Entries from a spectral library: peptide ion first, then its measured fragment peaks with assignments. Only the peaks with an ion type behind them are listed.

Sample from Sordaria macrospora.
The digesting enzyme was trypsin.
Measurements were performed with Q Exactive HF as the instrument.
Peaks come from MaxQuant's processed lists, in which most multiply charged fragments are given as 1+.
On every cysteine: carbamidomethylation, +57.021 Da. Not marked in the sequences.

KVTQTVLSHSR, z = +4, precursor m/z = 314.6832
- (101.071,0.073) [imm. Q]
- (110.072,0.201) [imm. H]
- (173.129,0.372) [internal VT-CO]
- (175.120,0.145) [y1]
- (191.105,0.060) [y3-H2O++]
- (200.109,0.396) [y3++]
- (201.124,0.167) [internal VT]
- (211.144,0.275) [b2-NH3]
- (225.099,0.206) [internal SH]
- (228.171,0.113) [b2]
- (234.619,0.141) [y4-H2O++]
- (243.625,0.584) [y4++]
- (262.151,0.499) [y2]
- (291.164,0.102) [y5-H2O++]
- (399.210,0.341) [y3]
- (468.232,0.074) [y4-H2O]
- (486.243,0.890) [y4]
- (599.326,1.000) [y5]
- (698.394,0.170) [y6]
- (781.431,0.097) [y7-H2O]
Match probability: 99%

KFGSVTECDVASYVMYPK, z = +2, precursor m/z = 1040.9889
- (147.113,0.090) [y1]
- (226.155,0.118) [y2-H2O]
- (244.166,0.695) [y2]
- (276.171,0.036) [b2]
- (407.229,0.260) [y3]
- (491.301,0.055) [a5]
- (501.283,0.057) [b5-H2O]
- (519.293,0.073) [b5]
- (538.270,0.138) [y4]
- (637.338,0.071) [y5]
- (749.385,0.061) [b7]
- (800.401,0.036) [y6]
- (887.437,0.063) [y7]
- (958.473,0.079) [y8]
- (1024.439,0.122) [b9]
- (1057.544,0.060) [y9]
- (1123.509,0.094) [b10]
- (1172.560,0.048) [y10]
- (1194.548,0.096) [b11]
- (1263.567,0.196) [b12-H2O]
- (1281.579,0.132) [b12]
- (1332.598,0.106) [y11]
- (1426.634,0.132) [b13-H2O]
- (1444.642,0.198) [b13]
- (1461.648,0.039) [y12]
- (1462.641,0.045) [y12 isotope]
- (1525.695,0.052) [b14-H2O]
- (1543.711,0.166) [b14]
- (1562.687,0.201) [y13]
- (1674.751,0.172) [b15]
- (1819.802,0.038) [b16-H2O]
- (2080.972,1.000) [precursor]
Match probability: 99%

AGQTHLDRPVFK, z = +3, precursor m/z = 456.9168
- (101.072,0.533) [a2]
- (110.072,0.420) [imm. H]
- (120.081,0.310) [imm. F]
- (129.066,0.423) [b2]
- (129.103,1.000) [y1-H2O]
- (130.087,0.568) [y1-NH3]
- (147.113,0.769) [y1]
- (239.114,0.299) [b3-H2O]
- (294.182,0.255) [y2]
- (341.146,0.262) [b4-NH3]
- (649.360,0.837) [y11++]
- (761.436,0.315) [y6]
- (874.517,0.531) [y7]
- (1011.577,0.962) [y8]
- (1112.626,0.819) [y9]
- (1223.657,0.762) [y10-NH3]
- (1297.706,0.277) [y11]
Match probability: 99%